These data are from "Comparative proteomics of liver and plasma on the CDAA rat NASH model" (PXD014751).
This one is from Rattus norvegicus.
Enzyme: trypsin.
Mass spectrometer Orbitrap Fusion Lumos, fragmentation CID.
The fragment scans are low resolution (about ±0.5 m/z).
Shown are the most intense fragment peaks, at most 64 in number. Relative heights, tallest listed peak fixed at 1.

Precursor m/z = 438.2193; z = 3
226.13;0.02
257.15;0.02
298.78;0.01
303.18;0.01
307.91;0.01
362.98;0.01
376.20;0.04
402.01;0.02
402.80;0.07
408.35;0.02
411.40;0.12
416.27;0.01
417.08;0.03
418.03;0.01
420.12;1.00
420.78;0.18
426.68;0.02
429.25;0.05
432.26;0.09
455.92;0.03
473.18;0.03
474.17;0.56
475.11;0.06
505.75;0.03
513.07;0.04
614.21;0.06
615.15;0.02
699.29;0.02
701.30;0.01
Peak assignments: 376.20 = y3, 614.21 = y5, 420.12 = y7(2+), 474.17 = b2, 699.29 = b4, 411.40 = y7-18(2+), 432.26 = precursor-18(3+), 475.11 = b2 13C, 615.15 = y5 13C
Possible sequences:
  [TMT6plex]-EDPQTHSNR	good, 95%
Mods: a TMT 6/10/11-plex tag on the N-terminus | Bonds covered: 3 of 8 | Precursor neutral mass: 1311.636 Da